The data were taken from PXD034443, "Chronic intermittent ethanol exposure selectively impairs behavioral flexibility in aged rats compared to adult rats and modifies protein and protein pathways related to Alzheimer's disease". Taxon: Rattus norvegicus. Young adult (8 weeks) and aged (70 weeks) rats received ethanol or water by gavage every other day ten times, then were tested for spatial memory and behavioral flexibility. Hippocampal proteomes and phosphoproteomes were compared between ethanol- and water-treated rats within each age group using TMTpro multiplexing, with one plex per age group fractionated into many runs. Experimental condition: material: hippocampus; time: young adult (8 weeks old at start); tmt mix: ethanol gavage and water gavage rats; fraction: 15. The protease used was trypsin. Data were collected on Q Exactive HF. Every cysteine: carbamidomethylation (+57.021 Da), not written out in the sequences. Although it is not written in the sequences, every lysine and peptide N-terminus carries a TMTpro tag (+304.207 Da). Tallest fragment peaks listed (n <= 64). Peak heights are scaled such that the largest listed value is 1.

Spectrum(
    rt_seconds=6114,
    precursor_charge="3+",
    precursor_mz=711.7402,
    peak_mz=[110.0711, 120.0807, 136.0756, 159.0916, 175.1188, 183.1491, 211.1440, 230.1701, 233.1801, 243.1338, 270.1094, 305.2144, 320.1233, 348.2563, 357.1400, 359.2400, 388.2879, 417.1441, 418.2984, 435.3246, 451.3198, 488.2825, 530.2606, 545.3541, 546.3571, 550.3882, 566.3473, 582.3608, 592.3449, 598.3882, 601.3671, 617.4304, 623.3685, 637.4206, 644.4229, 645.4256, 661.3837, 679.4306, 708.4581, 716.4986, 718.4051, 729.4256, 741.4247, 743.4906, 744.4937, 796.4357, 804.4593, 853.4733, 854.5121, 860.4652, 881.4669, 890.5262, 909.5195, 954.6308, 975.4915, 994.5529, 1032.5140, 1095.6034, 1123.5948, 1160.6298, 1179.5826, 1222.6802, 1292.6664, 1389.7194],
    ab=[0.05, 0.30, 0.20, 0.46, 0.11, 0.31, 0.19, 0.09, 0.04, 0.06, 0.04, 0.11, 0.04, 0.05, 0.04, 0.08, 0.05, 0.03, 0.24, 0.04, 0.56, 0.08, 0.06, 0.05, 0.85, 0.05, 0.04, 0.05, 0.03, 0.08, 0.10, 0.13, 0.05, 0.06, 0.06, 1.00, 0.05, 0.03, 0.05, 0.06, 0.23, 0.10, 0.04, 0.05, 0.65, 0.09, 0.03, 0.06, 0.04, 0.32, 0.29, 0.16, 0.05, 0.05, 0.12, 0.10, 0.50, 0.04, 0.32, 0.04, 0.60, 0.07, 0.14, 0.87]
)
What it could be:
1) LQVVPLFGDMQIELAR, probability 99%
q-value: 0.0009; Stretches of unproven order: L14-A15
Matched peaks:
| m/z | ion |
|---|---|
| 645.4256 | b3+ |
| 1389.7194 | y12+ |
| 546.3571 | b2+ |
| 744.4937 | b4+ |
| 1179.5826 | y10+ |
| 1032.5140 | y9+ |
| 860.4652 | y7+ |
| 183.1491 | PL-CO internal |
| 120.0807 | F immonium |
| 418.2984 | b1+ |
| 211.1440 | PL internal |
| 1292.6664 | y11+ |
| 617.4304 | a3+ |
| 975.4915 | y8+ |
| 175.1188 | y1+ |
| 305.2144 | intact tag |
| 601.3671 | y5+ |
| 729.4256 | y6+ |
| 359.2400 | y3+ |
| 488.2825 | y4+ |
| 530.2606 | PLFGD internal |
| 243.1338 | IE internal |
| 716.4986 | a4+ |
| 954.6308 | b6+ |
| 320.1233 | FGD internal |